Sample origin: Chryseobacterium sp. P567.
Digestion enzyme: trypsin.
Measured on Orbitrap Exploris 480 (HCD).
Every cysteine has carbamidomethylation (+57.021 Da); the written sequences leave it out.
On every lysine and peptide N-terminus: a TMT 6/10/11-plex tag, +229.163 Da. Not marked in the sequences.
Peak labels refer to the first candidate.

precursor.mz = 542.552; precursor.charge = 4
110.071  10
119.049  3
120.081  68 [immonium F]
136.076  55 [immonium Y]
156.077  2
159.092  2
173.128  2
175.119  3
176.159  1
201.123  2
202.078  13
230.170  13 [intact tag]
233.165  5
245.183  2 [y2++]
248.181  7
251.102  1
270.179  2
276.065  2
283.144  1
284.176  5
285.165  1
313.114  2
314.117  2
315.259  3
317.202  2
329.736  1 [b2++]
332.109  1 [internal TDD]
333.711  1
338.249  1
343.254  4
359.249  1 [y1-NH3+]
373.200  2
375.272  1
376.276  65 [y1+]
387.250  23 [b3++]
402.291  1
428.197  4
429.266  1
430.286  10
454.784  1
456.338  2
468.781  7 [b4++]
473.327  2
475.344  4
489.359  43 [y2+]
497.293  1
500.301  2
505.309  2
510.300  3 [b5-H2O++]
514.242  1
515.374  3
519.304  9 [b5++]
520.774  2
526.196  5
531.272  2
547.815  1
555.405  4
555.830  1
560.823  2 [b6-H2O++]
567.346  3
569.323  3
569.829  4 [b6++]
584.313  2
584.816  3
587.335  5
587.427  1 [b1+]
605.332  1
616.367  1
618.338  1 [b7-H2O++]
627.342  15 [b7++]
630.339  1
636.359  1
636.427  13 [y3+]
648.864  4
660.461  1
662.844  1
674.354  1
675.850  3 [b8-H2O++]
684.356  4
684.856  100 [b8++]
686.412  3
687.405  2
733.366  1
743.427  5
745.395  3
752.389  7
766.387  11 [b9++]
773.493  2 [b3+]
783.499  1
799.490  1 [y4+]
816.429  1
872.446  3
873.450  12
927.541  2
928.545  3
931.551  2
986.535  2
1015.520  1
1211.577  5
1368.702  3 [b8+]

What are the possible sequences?
KADYTTDDYFIK (0.99)

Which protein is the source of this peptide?
LPS-assembly protein LptD (EG352_16995, A0AAD0YXZ2, Chryseobacterium indologenes), residues 171 to 182 (shared; other genes: 1).

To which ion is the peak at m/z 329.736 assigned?
The signal at m/z 329.736 corresponds to b2++, namely the first 2 residues (KA), charge 2+.

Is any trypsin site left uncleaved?
1 found, after K1.